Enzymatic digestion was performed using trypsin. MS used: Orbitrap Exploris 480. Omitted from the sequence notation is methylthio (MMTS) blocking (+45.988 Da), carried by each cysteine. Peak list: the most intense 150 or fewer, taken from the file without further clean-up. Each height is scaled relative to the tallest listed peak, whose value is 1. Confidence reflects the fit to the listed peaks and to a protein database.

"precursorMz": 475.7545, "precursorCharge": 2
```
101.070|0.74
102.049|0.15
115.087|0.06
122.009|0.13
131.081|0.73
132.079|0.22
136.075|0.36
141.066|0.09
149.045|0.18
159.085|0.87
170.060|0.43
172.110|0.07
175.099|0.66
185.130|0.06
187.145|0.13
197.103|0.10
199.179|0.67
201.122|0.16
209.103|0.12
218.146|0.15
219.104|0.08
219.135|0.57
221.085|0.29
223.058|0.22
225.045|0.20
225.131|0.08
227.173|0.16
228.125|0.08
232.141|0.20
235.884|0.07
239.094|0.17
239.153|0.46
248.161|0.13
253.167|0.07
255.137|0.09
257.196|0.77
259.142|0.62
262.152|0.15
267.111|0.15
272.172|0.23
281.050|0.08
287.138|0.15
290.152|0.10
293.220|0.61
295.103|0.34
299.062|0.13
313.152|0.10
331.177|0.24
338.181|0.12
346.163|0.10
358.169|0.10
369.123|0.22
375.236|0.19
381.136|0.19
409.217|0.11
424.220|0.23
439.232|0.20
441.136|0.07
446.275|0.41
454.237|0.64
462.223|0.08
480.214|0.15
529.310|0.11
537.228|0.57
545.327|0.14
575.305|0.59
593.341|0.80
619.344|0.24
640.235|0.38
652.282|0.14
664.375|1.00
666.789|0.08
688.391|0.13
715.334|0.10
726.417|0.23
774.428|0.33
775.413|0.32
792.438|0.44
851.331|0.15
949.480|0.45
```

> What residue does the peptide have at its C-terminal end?
R, arginine.

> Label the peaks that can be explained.
immonium Q = 101.070 | a2+ = 131.081 | b2-H2O+ = 141.066 | a3+ = 259.142 | y2+ = 262.152 | b3+ = 287.138 | internal AFA = 290.152 | b4+ = 358.169 | y3+ = 375.236 | y4+ = 446.275 | y5+ = 593.341 | y6+ = 664.375 | y7-H2O+ = 774.428 | y7-NH3+ = 775.413 | y7+ = 792.438

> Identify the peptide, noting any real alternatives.
SAQAFAISR (confidence 0.99)